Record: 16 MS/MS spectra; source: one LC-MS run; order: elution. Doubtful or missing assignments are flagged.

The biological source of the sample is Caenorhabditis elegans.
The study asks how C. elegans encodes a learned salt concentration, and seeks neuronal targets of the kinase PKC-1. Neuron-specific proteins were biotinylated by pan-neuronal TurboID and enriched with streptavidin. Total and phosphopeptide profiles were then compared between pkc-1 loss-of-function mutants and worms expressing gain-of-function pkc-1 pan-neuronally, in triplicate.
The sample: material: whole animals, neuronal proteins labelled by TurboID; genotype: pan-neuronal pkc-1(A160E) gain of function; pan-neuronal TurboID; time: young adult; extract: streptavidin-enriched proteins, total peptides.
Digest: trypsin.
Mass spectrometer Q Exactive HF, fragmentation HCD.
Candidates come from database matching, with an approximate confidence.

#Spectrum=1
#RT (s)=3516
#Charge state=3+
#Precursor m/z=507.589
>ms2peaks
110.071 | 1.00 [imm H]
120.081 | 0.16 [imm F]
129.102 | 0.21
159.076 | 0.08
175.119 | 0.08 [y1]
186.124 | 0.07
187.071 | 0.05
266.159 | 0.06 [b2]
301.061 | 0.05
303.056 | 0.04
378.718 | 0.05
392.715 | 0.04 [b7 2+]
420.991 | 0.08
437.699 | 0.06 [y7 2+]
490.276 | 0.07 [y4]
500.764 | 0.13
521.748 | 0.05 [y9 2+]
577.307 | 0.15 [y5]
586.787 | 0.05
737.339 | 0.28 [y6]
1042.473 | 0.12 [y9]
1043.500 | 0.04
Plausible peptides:
* HKNVPAHC(+57.02)SPAFR	0.99
Modifications: carbamidomethylation on C8
Chemical formula: C66H101N23O17S
Bonds covered: 7 of 12
Order taken from the database: H1-K2, N3-V4, P5-A6, P10-F12

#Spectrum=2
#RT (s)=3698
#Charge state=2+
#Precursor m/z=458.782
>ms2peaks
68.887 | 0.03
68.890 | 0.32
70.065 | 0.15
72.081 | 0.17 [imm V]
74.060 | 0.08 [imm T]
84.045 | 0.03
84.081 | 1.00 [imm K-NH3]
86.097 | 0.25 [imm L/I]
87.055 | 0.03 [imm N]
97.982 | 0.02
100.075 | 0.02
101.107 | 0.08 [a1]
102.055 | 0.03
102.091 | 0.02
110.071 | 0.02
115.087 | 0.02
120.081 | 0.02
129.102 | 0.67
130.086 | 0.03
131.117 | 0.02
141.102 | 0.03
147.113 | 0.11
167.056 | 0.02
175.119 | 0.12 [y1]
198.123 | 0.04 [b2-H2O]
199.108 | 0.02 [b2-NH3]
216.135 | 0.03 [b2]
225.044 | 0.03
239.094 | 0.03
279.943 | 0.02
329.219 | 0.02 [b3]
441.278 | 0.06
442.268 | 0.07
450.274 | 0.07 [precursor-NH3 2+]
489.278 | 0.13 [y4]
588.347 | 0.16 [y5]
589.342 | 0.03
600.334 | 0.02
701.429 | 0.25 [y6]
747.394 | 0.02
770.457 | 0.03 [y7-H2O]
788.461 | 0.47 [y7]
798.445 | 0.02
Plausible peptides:
* KSIVNVTR	0.99
Modifications: none
Chemical formula: C39H73N13O12
Bonds covered: 5 of 7
Order taken from the database: N5-T7

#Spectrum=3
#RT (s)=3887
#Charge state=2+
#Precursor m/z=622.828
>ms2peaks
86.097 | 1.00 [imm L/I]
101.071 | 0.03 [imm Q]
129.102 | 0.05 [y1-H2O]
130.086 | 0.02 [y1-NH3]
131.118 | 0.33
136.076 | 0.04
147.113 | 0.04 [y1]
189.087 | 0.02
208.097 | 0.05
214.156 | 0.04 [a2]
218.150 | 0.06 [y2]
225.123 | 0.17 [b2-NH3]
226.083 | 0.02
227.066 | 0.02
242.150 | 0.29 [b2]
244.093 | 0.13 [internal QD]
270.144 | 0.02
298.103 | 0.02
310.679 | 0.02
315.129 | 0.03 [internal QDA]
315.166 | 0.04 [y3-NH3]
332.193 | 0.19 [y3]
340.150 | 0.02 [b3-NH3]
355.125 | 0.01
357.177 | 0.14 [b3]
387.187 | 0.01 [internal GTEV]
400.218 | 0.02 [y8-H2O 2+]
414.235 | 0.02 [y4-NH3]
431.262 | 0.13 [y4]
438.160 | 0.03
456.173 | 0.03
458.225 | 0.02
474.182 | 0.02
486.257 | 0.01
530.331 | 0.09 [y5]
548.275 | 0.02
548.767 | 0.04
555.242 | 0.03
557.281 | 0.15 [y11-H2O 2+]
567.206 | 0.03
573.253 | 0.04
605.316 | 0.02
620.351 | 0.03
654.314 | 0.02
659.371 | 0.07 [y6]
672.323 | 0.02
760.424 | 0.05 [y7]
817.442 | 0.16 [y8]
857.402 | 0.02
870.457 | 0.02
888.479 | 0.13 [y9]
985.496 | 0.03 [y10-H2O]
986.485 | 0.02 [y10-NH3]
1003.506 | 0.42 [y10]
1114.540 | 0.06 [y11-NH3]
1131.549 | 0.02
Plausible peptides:
* IQDAGTEVVNAK	0.99
Modifications: none
Chemical formula: C52H89N15O20
Bonds covered: 10 of 11
Order taken from the database: I1-Q2

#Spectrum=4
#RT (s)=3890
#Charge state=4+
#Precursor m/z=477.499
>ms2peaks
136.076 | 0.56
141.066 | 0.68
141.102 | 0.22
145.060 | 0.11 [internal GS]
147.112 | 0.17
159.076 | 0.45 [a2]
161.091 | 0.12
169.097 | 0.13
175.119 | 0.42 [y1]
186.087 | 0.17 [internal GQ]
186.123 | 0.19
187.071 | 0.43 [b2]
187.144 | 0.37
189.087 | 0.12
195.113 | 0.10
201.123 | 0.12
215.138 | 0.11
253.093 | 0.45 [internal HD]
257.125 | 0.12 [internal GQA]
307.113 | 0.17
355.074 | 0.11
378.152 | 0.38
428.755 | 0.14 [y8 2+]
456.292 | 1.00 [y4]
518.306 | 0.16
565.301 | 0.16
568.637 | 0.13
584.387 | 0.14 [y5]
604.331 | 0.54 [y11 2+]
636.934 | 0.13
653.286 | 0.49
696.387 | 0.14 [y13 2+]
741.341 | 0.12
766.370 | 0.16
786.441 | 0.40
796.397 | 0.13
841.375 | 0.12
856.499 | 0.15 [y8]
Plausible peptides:
* ADGSGQAIHDVSGQKPIAR	0.90
Modifications: none
Chemical formula: C79H131N27O28
Bonds covered: 7 of 18
Order taken from the database: A1-D2, G3-Q6, A7-I8, H9-V11, S12-Q14, P16-A18

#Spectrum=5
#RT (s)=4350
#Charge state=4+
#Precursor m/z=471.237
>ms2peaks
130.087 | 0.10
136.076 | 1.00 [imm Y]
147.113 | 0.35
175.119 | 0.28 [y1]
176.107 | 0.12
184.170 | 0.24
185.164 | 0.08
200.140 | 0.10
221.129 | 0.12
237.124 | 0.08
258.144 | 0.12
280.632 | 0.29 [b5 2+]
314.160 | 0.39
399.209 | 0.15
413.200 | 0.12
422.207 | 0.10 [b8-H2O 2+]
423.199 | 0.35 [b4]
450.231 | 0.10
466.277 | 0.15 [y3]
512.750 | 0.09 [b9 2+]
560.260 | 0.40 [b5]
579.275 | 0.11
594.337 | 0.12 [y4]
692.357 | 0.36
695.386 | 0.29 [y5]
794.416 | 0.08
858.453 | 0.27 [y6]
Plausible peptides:
* HGVEHLSTYYTQYKR	0.99
Modifications: none
Chemical formula: C85H124N24O25
Bonds covered: 7 of 14
Order taken from the database: H1-E4, L6-Y9, Y13-K14

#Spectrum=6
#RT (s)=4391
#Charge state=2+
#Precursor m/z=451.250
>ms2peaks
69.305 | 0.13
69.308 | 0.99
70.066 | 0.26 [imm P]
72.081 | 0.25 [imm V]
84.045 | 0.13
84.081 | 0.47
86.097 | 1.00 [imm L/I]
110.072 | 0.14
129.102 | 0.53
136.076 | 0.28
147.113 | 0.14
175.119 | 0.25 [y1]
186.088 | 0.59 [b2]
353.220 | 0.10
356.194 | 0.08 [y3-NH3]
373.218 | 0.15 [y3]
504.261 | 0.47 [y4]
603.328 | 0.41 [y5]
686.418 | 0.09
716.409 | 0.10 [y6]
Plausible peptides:
* ANLVMPTR	0.99
Modifications: none
Chemical formula: C38H68N12O11S
Bonds covered: 5 of 7
Order taken from the database: A1-N2, P6-T7

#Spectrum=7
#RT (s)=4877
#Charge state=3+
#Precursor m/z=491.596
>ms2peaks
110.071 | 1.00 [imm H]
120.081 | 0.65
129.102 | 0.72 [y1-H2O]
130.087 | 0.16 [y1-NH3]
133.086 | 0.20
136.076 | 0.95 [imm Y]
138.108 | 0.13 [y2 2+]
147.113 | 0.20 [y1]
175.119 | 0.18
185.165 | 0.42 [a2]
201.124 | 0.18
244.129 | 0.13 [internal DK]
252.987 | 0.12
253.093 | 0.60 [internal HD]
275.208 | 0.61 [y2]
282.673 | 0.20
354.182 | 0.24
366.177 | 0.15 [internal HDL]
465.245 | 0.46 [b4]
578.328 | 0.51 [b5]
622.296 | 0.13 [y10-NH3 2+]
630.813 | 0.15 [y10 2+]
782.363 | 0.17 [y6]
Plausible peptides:
* LVHDLLDNYDKK	0.99
Modifications: none
Chemical formula: C66H105N17O21
Bonds covered: 6 of 11
Order taken from the database: L1-V2, H3-D4, D7-D10

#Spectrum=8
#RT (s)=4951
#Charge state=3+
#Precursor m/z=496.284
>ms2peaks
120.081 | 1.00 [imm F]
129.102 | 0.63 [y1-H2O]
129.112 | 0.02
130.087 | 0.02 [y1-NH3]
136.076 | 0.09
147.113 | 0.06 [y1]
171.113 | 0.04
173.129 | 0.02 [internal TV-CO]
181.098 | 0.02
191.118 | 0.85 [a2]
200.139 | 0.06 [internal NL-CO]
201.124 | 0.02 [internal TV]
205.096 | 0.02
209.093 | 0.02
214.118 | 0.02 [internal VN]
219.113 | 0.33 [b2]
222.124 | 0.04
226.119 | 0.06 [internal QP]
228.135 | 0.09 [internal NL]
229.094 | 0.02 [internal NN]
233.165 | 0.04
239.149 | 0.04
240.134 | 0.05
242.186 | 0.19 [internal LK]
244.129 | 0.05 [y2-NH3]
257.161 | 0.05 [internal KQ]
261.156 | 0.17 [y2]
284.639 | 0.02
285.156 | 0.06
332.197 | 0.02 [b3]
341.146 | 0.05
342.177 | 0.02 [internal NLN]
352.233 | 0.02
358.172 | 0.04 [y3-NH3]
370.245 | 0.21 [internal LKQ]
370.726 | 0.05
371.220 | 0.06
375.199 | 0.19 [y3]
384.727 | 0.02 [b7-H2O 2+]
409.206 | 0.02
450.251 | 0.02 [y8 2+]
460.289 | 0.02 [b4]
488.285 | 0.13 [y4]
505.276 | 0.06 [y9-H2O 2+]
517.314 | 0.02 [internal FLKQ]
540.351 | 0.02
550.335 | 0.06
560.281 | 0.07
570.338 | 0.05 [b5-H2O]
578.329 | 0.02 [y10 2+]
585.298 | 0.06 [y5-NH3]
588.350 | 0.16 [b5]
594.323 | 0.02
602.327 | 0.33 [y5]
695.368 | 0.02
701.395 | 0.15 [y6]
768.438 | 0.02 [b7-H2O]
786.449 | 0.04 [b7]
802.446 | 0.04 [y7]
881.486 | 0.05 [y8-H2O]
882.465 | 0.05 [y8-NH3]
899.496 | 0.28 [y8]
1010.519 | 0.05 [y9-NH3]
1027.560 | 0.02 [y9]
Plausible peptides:
* AFLKQPTVNLNNK	0.99
Modifications: none
Chemical formula: C67H111N19O19
Bonds covered: 11 of 12
Order taken from the database: A1-F2

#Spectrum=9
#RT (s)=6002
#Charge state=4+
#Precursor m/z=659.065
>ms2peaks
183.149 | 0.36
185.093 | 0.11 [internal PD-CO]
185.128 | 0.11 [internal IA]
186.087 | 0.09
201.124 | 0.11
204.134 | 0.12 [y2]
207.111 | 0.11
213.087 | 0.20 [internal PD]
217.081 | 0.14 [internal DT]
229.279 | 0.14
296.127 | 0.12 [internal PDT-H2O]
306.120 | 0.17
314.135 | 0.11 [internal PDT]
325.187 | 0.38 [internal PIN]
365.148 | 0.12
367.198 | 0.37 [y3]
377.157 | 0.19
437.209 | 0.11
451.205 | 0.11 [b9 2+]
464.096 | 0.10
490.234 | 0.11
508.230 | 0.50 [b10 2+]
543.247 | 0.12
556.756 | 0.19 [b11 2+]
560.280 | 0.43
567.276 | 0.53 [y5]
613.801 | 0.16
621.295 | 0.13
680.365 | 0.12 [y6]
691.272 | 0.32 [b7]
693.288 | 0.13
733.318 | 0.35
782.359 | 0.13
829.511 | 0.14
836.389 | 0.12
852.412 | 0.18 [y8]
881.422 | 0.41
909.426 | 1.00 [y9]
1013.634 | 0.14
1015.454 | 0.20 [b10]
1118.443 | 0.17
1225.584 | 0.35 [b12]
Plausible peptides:
* GGHHGNMPINPLPDTSVGGDIAEYGK	0.90
Modifications: none
Chemical formula: C113H173N33O38S
Bonds covered: 11 of 25
Order taken from the database: G1-M7, P8-I9, P13-V17, G19-D20, A22-E23, G25-K26

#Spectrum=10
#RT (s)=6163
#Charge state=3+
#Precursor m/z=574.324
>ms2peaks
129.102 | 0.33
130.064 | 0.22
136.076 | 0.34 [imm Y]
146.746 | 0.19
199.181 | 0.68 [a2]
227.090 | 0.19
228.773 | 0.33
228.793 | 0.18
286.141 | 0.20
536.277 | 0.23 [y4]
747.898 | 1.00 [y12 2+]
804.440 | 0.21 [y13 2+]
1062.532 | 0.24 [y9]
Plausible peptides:
* ILYIRPMAVQYTPR	0.90
Modifications: none
Chemical formula: C80H129N21O19S
Bonds covered: 4 of 13
Order taken from the database: Y3-R5, P6-Q10, Y11-R14

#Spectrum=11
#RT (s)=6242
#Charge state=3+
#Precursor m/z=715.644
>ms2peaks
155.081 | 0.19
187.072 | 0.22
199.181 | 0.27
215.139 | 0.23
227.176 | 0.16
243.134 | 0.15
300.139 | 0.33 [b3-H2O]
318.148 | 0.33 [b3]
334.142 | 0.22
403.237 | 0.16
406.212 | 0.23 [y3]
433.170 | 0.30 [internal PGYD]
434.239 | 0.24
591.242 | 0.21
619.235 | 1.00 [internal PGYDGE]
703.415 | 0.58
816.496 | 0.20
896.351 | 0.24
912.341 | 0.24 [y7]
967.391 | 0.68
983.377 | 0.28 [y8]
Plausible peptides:
* VSMIPGYDGEIADEDM(+15.99)C(+57.02)VK	0.40
* VSM(+15.99)IPGYDGEIADEDMC(+57.02)VK	0.20

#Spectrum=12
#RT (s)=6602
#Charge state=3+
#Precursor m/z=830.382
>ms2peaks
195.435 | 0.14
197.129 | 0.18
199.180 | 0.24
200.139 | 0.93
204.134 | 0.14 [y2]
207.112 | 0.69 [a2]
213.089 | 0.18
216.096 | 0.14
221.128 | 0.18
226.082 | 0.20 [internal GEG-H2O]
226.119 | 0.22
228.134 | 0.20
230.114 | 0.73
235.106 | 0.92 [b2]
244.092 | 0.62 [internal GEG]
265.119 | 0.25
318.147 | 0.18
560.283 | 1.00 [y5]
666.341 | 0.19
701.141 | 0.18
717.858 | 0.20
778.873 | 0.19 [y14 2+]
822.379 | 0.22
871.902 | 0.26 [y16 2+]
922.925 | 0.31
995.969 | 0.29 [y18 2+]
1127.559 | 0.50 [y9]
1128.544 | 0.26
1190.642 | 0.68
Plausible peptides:
* YAYTFTGEGSDAVYKFEPC(+57.02)VGK	0.90
Modifications: carbamidomethylation on C19
Chemical formula: C114H161N25O36S
Bonds covered: 7 of 21
Order taken from the database: Y1-A2, Y3-T4, F5-T6, G7-E8, G9-V13, Y14-E17, P18-V20, G21-K22

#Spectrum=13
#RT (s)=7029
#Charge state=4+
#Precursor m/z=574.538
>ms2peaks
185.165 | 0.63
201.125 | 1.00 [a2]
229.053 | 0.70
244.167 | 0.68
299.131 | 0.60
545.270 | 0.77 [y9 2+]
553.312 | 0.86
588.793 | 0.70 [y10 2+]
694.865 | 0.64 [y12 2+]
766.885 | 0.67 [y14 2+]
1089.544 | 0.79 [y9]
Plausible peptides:
* LDSASAFAGSVISPHYDSLMVK	0.60

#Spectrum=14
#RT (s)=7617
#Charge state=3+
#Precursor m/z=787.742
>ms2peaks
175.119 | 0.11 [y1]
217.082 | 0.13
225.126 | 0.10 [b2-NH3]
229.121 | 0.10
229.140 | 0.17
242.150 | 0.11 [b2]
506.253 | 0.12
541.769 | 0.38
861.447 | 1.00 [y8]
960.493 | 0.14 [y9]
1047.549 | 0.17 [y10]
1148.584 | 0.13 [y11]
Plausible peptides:
* LQEMNQIATALTSVGQTETAVR	0.90
Modifications: none
Chemical formula: C98H169N29O36S
Bonds covered: 6 of 21
Order taken from the database: L1-Q2, E3-L11, G15-V21

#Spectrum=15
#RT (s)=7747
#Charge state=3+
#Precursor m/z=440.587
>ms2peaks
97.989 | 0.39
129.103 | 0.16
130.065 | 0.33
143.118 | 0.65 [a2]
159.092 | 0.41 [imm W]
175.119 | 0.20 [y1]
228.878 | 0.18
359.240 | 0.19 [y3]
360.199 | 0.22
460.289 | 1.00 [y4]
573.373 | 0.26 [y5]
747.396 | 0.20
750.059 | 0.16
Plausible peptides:
* GIKDFWLTALR	0.90
Modifications: none
Chemical formula: C63H98N16O15
Bonds covered: 4 of 10
Order taken from the database: G1-W6, A9-L10

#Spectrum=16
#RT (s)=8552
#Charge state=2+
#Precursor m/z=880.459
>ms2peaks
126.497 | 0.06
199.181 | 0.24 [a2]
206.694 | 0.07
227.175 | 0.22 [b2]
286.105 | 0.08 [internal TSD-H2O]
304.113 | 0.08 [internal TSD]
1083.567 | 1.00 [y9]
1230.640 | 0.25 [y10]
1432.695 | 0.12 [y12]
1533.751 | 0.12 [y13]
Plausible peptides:
* ILTSDFPMYFAVVTR	0.90
Modifications: none
Chemical formula: C83H126N18O22S
Bonds covered: 4 of 14
Order taken from the database: S4-D5, P7-R15